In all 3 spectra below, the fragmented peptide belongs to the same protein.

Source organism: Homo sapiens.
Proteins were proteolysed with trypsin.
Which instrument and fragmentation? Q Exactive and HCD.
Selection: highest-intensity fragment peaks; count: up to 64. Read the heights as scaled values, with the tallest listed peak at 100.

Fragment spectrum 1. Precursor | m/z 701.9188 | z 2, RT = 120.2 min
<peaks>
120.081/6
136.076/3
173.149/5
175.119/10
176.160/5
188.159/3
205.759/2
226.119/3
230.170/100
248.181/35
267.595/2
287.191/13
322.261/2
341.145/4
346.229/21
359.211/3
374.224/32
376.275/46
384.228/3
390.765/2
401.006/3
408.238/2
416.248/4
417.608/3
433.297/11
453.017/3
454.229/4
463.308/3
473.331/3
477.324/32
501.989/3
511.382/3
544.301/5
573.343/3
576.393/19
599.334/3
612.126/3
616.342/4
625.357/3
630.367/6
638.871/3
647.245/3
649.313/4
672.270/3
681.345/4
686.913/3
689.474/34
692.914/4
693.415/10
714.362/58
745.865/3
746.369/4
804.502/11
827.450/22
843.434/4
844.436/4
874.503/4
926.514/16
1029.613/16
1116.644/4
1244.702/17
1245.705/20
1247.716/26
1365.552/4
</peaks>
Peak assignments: 376.275 -> y1+ +K(+229.16), 477.324 -> y2+ +T, 576.393 -> y3+ +V, 689.474 -> y4+ +L, 804.502 -> y5+ +D, 1029.613 -> y7+ +PQ, 1116.644 -> y8+ +S, 287.191 -> b1+ +(+229.16)-G, 374.224 -> b2+ +S, 599.334 -> b4+ +PQ, 714.362 -> b5+ +D, 827.450 -> b6+ +L, 926.514 -> b7+ +V, 346.229 -> a2+, 692.914 -> prec-H2O++, 226.119 -> PQ internal, 341.145 -> PQD internal, 454.229 -> PQDL internal, 230.170 -> intact tag
Top hit: (+229.16)-GSPQDLVTK(+229.16)
Confidence in the match: almost certain
Next best: none in contention

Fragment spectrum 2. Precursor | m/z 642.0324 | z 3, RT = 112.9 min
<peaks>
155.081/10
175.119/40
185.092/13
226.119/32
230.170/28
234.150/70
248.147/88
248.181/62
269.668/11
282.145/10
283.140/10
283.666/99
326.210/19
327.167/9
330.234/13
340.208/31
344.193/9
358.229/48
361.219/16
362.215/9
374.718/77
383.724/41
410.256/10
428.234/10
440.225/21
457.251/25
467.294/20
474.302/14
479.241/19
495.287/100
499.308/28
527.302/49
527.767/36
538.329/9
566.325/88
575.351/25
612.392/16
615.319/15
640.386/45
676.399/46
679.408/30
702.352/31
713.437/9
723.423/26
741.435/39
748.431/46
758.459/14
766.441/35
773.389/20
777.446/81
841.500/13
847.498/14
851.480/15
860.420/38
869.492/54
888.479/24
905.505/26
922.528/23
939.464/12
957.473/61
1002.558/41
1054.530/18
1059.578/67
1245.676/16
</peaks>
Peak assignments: 175.119 -> y1+ +R, 361.219 -> y3+ +SV, 474.302 -> y4+ +L, 575.351 -> y5+ +T, 676.399 -> y6+ +T, 777.446 -> y7+ +T, 905.505 -> y8+ +Q, 1002.558 -> y9+ +P, 1059.578 -> y10+ +G, 1245.676 -> y12+ +SV, 358.229 -> b1+ +(+229.16)-Q, 495.287 -> b2+ +H, 248.147 -> b2++, 566.325 -> b3+ +A, 283.666 -> b3++, 679.408 -> b4+ +L, 340.208 -> b4++, 766.441 -> b5+ +S, 383.724 -> b5++, 922.528 -> b7+ +VG, 344.193 -> y3-NH3+, 888.479 -> y8-NH3+, 748.431 -> b5-H2O+, 374.718 -> b5-H2O++, 847.498 -> b6-H2O+, 330.234 -> a1+, 467.294 -> a2+, 538.329 -> a3+, 155.081 -> GP internal, 226.119 -> PQ internal, 283.140 -> GPQ internal, 327.167 -> PQT internal, 230.170 -> intact tag
Top hit: (+229.16)-QHALSVGPQTTTLSVR
Confidence in the match: almost certain
Next best: none in contention

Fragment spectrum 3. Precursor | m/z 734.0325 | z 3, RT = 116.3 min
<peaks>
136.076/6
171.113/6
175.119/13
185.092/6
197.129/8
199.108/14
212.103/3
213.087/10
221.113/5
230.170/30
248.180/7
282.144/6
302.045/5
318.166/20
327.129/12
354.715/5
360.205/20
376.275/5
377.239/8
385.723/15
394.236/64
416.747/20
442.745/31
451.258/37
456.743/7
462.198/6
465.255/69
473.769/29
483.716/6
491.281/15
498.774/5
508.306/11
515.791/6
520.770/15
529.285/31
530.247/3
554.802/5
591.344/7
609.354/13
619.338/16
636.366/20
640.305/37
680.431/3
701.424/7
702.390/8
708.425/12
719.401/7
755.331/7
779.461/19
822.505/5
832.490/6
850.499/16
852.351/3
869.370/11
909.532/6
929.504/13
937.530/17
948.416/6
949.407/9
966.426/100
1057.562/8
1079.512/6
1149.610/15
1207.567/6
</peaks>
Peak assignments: 175.119 -> y1+ +R, 640.305 -> y5+, 755.331 -> y6+ +D, 869.370 -> y7+ +N, 966.426 -> y8+ +P, 483.716 -> y8++, 1079.512 -> y9+ +I, 1207.567 -> y10+ +Q, 377.239 -> b1+ +(+229.16)-F, 491.281 -> b2+ +N, 619.338 -> b3+ +Q, 852.351 -> y7-NH3+, 948.416 -> y8-H2O+, 949.407 -> y8-NH3+, 929.504 -> b6-CH4SO+, 1057.562 -> b7-CH4SO+, 591.344 -> a3+, 327.129 -> PND internal, 136.076 -> Y immonium, 230.170 -> intact tag
Top hit: (+229.16)-FNQM(+15.99)LNQIPNDYQSSR
Confidence in the match: highly likely
Next best: none in contention

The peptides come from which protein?
Collagen alpha-1(XII) chain (COL12A1, Q99715).